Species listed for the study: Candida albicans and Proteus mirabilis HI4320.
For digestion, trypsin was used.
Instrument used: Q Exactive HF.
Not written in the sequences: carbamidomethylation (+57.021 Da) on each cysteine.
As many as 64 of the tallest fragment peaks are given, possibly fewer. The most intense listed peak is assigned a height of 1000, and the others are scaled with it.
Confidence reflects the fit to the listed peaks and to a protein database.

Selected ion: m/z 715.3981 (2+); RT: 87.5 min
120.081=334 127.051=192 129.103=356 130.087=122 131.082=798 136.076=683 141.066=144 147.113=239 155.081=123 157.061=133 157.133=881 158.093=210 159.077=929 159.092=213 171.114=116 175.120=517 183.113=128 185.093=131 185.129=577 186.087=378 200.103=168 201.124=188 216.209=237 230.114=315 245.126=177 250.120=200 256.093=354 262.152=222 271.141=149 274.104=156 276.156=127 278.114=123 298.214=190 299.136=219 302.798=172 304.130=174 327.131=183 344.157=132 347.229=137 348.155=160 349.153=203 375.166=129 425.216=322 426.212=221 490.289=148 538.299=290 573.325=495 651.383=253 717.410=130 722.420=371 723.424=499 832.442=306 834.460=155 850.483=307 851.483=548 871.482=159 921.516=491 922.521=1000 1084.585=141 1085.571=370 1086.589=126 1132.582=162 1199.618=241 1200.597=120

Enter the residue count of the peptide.
13 residues long.

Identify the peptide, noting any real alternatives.
AIISNVDLNTIEK (0.99)

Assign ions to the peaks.
129.103 (y1-H2O), 130.087 (y1-NH3), 147.113 (y1), 157.133 (a2), 185.129 (b2), 276.156 (y2), 298.214 (b3), 490.289 (y4), 717.410 (y6), 832.442 (y7), 1132.582 (y10)
Probably co-isolated: SAANYAQALLYSR, 2+, precursor 714.37. Ions: 159.077 (b2), 175.120 (y1), 230.114 (b3), 262.152 (y2), 344.157 (b4), 425.216 (y3), 538.299 (y4), 651.383 (y5), 722.420 (y6), 850.483 (y7), 921.516 (y8), 1084.585 (y9)